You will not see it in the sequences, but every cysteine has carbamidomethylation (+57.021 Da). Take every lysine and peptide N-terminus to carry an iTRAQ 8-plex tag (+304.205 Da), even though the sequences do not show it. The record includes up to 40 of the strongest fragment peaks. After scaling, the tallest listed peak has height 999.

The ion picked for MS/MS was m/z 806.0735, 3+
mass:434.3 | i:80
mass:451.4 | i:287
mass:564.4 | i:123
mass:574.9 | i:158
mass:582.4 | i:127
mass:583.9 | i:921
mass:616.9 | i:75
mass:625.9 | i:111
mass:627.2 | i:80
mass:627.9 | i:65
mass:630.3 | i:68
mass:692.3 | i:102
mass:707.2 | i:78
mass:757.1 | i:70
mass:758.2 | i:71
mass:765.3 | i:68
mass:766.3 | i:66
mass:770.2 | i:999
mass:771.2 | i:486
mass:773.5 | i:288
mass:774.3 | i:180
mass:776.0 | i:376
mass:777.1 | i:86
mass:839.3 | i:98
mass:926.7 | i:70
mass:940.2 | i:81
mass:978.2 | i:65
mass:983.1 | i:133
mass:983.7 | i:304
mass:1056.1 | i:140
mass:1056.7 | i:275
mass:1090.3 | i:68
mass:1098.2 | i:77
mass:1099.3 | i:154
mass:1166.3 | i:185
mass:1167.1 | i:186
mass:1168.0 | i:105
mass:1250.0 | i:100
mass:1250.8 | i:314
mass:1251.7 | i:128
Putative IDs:
  EDASSPSQGSPETM[+15.9949]QLK (firm)
Modifications: oxidation on M14; Formula: C86[13C]14H166N26[15N]2O38S; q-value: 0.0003; Protein: Y+L amino acid transporter 2 (Slc7a6, D3ZMM8); Position in protein: 26-42; Precursor neutral mass: 2415.199 Da
Fragment matches:
583.9 → y7^2+
1250.8 → b10
983.7 → b16^2+
451.4 → y1
1251.7 → b10 M+1
582.4 → b9^2+
564.4 → y2
625.9 → b10^2+
692.3 → y3
839.3 → y4
434.3 → b1 or y1-17
627.2 → y8^2+
707.2 → b4
616.9 → b10-18^2+

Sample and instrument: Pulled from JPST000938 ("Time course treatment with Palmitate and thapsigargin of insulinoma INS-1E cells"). Material from Rattus rattus was analysed. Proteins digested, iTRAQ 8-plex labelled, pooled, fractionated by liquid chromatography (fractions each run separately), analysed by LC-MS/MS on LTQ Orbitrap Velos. Recorded for this sample: material: INS-1E insulinoma cells; strain: INS-1E. Digestion: trypsin. Mass spectrometer LTQ Orbitrap Velos, fragmentation CID. Low-resolution MS/MS; allow 0.5 m/z on fragment masses.